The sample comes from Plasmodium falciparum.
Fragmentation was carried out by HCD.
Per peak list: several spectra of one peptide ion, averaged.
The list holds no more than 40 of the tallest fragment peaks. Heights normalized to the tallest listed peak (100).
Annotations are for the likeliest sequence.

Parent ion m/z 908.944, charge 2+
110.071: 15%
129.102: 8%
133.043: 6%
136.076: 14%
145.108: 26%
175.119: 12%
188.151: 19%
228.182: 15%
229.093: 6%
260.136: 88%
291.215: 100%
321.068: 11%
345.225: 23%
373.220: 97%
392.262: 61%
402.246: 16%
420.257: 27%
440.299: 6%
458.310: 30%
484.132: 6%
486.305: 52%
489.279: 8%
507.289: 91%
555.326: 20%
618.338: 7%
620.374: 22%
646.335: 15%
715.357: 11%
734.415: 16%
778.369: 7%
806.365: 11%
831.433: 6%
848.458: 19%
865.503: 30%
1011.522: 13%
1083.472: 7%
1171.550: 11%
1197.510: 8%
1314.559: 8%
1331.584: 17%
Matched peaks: 291.215 (y_1 +K(itraq4)); 420.257 (y_2 +E); 507.289 (y_3 +S); 620.374 (y_4 +I); 734.415 (y_5 +N); 848.458 (y_6 +N); 1011.522 (y_7 +Y); 1171.550 (y_8 +C(cam)); 1331.584 (y_9 +C(cam)); 260.136 (b_1 +(itraq4)-D); 373.220 (b_2 +L); 486.305 (b_3 +I); 646.335 (b_4 +C(cam)); 806.365 (b_5 +C(cam)); 1083.472 (b_7 +YN); 1197.510 (b_8 +N); 402.246 (y_2-H2O); 489.279 (y_3-H2O); 831.433 (y_6-NH3); 1314.559 (y_9-NH3); 345.225 (a_2); 458.310 (a_3); 618.338 (a_4); 778.369 (a_5); 229.093 (internal NN); 321.068 (internal C(cam)C(cam)); 484.132 (internal C(cam)C(cam)Y); 133.043 (immonium C(cam)); 136.076 (immonium Y); 145.108 (cleaved tag)
ID: (itraq4)-DLIC(cam)C(cam)YNNISEK(itraq4) (0.99)
Modified residues: an iTRAQ 4-plex tag on the N-terminus, carbamidomethylation on C4, carbamidomethylation on C5 and an iTRAQ 4-plex tag on K12
Molecular formula: C71[13C]6H125N19[15N]2O25S2
Theoretical neutral mass: 1815.8739 Da
Bond coverage: 11 of 11
Order not fixed by the main ion series: none